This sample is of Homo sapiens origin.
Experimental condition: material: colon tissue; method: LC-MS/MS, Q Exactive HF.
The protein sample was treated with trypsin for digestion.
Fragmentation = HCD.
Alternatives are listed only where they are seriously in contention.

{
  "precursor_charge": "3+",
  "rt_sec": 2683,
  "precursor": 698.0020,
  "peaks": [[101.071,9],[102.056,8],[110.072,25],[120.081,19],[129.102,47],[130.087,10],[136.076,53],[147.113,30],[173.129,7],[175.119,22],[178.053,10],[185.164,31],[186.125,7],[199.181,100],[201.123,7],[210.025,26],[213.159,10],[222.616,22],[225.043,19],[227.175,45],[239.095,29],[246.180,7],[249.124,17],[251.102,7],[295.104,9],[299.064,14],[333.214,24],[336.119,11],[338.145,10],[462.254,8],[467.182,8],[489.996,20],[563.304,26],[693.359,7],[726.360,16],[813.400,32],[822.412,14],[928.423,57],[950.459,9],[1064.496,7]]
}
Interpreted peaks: 147.113 -> y1 +K; 246.180 -> y2 +V; 333.214 -> y3 +S; 462.254 -> y4 +E; 563.304 -> y5 +T; 726.360 -> y6 +Y; 813.400 -> y7 +S; 928.423 -> y8 +D; 227.175 -> b2 +LL; 693.359 -> b6; 822.412 -> b7 +E; 950.459 -> b8 +Q; 1064.496 -> b9 +N; 129.102 -> y1-18; 130.087 -> y1-17; 199.181 -> a2; 251.102 -> internal-SY; 338.145 -> internal-EAH; 101.071 -> immonium Q; 102.056 -> immonium E; 110.072 -> immonium H; 136.076 -> immonium Y
Rank 1: LLEAHEEQNVDSYTESVK isolated at M+1
Assignment confidence: 0.90
PTMs: none; Elemental formula: C89H139N23O35; Theoretical neutral mass: 2089.9804 Da; Intensity explained: 66%; Protein match: Alpha-soluble NSF attachment protein (NAPA, P54920); Observed mass: 2090.984 Da (M+1 peak); Stretches of unproven order: E3-E6